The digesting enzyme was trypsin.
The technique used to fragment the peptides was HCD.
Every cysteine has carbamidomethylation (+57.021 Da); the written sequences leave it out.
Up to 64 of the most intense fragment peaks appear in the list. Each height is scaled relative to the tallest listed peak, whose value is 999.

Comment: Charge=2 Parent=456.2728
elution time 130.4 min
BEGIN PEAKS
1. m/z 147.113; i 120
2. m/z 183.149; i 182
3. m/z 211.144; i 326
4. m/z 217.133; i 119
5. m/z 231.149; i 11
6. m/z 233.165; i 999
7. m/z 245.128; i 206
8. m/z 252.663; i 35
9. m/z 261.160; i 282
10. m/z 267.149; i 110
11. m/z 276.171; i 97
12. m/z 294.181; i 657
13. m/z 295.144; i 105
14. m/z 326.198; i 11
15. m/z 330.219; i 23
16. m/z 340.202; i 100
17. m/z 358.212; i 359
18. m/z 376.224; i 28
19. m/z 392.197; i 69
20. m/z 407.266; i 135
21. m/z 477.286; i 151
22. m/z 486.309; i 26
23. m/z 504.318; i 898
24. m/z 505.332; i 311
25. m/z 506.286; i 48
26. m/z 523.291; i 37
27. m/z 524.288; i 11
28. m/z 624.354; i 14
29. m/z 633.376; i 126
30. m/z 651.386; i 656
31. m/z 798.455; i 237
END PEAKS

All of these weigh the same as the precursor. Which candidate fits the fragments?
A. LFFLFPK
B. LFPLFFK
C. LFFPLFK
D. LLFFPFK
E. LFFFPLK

Candidate C, LFFPLFK.

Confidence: 99%
Ion assignments: 147.11 y1, 183.15 int. PL-CO, 211.14 int. PL, 217.13 int. FP-CO, 233.17 a2, 245.13 int. FP, 252.66 y4^2+, 261.16 b2, 267.15 int. FF-CO, 276.17 y2-H2O, 294.18 y2, 295.14 int. FF, 326.20 y5^2+, 358.21 int. FPL, 392.20 int. FFP, 407.27 y3, 486.31 y4-H2O, 504.32 y4, 651.39 y5, 798.46 y6